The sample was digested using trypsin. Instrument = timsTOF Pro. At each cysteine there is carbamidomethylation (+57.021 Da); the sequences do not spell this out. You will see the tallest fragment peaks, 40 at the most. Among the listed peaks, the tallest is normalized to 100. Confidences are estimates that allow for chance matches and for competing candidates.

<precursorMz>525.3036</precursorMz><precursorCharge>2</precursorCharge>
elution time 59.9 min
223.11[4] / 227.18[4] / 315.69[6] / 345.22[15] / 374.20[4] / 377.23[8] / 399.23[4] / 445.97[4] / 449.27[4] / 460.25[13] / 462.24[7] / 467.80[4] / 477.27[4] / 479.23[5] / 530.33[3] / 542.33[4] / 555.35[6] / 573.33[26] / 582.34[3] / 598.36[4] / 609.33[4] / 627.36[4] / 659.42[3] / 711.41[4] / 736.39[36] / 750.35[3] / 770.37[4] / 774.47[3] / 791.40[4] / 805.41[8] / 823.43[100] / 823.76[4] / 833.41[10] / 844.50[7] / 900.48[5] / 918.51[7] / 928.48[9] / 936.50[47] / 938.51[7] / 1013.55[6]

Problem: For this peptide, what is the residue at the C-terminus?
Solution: Arginine (R)

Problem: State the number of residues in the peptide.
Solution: It contains 9 residues.

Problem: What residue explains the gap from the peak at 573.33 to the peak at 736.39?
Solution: The step is 163.06; tyrosine (Y) has residue mass 163.06 and matches it.

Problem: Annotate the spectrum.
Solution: y3 +IGR = 345.22, y4 +D = 460.25, y5 +L = 573.33, y6 +Y = 736.39, y7 +S = 823.43, y8 +L = 936.50, b2 +IL = 227.18, b4 +SY = 477.27, y7-H2O = 805.41, y8-H2O = 918.51, a4 = 449.27

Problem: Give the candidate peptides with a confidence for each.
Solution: ILSYLDIGR
Estimated confidence: 99%

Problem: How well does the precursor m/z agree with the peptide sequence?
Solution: Computed m/z 525.3031, giving +0.9 ppm error.